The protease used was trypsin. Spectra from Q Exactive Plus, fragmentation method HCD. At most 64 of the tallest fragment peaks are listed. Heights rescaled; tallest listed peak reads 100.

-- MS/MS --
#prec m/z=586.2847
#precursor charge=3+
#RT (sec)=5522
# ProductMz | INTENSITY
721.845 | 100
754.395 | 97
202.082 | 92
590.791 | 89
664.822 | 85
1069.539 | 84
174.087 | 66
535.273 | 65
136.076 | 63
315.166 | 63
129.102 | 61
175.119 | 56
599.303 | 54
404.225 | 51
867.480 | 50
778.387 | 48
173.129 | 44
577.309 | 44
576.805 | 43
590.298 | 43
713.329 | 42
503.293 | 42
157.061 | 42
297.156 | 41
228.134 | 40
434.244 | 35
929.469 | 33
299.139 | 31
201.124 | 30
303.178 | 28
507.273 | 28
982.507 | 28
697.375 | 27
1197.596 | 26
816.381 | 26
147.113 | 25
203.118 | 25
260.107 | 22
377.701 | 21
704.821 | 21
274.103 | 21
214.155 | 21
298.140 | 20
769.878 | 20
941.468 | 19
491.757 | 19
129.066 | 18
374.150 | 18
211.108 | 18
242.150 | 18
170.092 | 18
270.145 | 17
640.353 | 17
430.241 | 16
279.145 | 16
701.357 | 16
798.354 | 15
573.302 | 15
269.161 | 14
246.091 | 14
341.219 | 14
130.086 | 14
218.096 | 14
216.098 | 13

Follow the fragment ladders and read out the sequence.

The precursor at m/z 586.2847 with charge 3+ has a neutral mass of 1755.832 Da.

Here is the y series, read from the C-terminus and starting from water plus a proton (19.018):
y1 175.119: +156.101 = R
y(n) 303.178: +128.059 = possibly Q, or A + G (order not shown)
y(n) 404.225: +101.047 = T
y(n) 503.293: +99.068 = V
y(n) 640.353: +137.060 = H
y(n) 697.375: +57.022 = G
y(n) 754.395: +57.020 = G
y(n) 867.480: +113.085 = L/I
y(n) 982.507: +115.027 = D
y(n) 1069.539: +87.032 = S
y(n) 1197.596: +128.057 = Q
MH+ minus the last y ion: 559.24 = unidentified residues

Beginning at a proton (1.007), read the b ions from the N-terminus:
b2 202.082: +201.075 = possibly N + S (order not shown)
b3 315.166: +113.084 = L/I

Joining the ladders at b 315.166 and y 1197.596: 245.08 = possibly M + N (order not shown)

Result: [201.075]L[245.08]QSDLGGHVT[128.059]R, incomplete where a mass is shown. L stands for leucine or isoleucine, which have the same mass.

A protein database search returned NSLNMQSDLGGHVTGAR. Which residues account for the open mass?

- NS: calculated 201.075, observed 201.075
- NM: calculated 245.083, observed 245.08
- GA: calculated 128.059, observed 128.059
Calculated mass 1755.832 Da; observed 1755.832 Da.

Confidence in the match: very high
Interpreted peaks:
175.119 → y1
303.178 → y3
404.225 → y4
503.293 → y5
640.353 → y6
697.375 → y7
754.395 → y8
377.701 → y8^2+
867.480 → y9
434.244 → y9^2+
982.507 → y10
491.757 → y10^2+
1069.539 → y11
535.273 → y11^2+
1197.596 → y12
599.303 → y12^2+
664.822 → y13^2+
721.845 → y14^2+
778.387 → y15^2+
202.082 → b2
315.166 → b3
590.298 → y12-H2O^2+
590.791 → y12-NH3^2+
713.329 → y14-NH3^2+
769.878 → y15-NH3^2+
297.156 → b3-H2O
298.140 → b3-NH3
174.087 → a2
129.066 → int(GA)
173.129 → int(SL-CO)
201.124 → int(SL)
216.098 → int(QS)
218.096 → int(NM-CO)
228.134 → int(LN)
246.091 → int(NM)
260.107 → int(MQ)
374.150 → int(NMQ)